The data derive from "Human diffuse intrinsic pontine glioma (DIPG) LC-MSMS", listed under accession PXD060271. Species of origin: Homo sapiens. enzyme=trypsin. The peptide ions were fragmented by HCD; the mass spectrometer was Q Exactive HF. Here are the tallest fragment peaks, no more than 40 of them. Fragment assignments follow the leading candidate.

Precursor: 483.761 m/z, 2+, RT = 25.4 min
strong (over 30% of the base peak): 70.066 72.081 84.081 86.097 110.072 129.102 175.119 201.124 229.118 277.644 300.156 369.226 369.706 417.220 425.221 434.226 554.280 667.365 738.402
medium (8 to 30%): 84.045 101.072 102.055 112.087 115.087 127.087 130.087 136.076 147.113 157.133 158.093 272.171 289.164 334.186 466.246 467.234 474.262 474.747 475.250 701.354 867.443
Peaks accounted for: 175.119 [y1], 289.164 [y2], 417.220 [y3], 554.280 [y4], 277.644 [y4 2+], 667.365 [y5], 334.186 [y5 2+], 738.402 [y6], 369.706 [y6 2+], 867.443 [y7], 434.226 [y7 2+], 229.118 [b2], 300.156 [b3], 158.093 [y1-NH3], 425.221 [y7-H2O 2+], 201.124 [a2], 475.250 [precursor-NH3 2+], 72.081 [V immonium], 84.045 [E-H2O immonium], 86.097 [L/I immonium], 101.072 [Q immonium], 102.055 [E immonium], 110.072 [H immonium], 112.087 [R-NH3 immonium]
Possible sequences:
1) VEALHQNR, probability 99%
Matched intensity: 74%
Bond coverage: 7 of 7
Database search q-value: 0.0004
Organism: Homo sapiens